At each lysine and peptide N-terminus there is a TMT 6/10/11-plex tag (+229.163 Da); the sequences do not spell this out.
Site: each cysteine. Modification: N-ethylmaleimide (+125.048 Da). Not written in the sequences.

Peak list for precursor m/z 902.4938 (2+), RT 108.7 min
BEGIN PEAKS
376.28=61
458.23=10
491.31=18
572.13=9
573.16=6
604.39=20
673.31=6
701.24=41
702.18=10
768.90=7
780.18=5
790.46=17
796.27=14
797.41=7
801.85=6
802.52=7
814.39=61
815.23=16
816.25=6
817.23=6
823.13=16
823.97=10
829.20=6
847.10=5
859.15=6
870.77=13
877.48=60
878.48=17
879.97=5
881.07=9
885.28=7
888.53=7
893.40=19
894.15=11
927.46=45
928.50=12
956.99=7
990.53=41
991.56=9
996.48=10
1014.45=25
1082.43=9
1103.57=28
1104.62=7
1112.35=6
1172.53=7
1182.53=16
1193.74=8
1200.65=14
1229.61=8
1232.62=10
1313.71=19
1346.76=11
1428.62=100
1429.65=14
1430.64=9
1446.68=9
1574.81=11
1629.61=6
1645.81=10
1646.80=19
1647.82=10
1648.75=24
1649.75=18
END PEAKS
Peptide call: CNEIISWLDK - 99%
Modifications: only the fixed ones
Theoretical neutral mass: 1802.9643 Da
Error: +4.9 ppm
Explained intensity: 72%
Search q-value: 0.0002
Taxon: Mus musculus
Residues the ladder does not order: none
Peak annotations: 1428.62 (b9+) | 376.28 (y1+) | 814.39 (b4+) | 877.48 (y5+) | 927.46 (b5+) | 990.53 (y6+) | 701.24 (b3+) | 1103.57 (y7+) | 1014.45 (b6+) | 604.39 (y3+) | 1313.71 (b8+) | 893.40 (parent-H2O++) | 491.31 (y2+) | 878.48 (y5+ iso1) | 790.46 (y4+) | 815.23 (b4+ iso1) | 1182.53 (b7-H2O+) | 1429.65 (b9+ iso1) | 1200.65 (b7+) | 796.27 (b4-H2O+) | 928.50 (b5+ iso1) | 1346.76 (y9+) | 1232.62 (y8+) | 996.48 (b6-H2O+) | 702.18 (b3+ iso1) | 458.23 (b1+) | 991.56 (y6+ iso1) | 572.13 (b2+) | 1172.53 (a7+) | 1104.62 (y7+ iso1) | 673.31 (a3+)

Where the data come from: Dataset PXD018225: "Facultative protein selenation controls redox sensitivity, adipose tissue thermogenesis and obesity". Sample organism: Mus musculus. Cleaved with trypsin. MS instrument: LTQ Orbitrap Velos | fragmentation: CID. Fragments were measured at unit resolution, so match them within 0.5 m/z.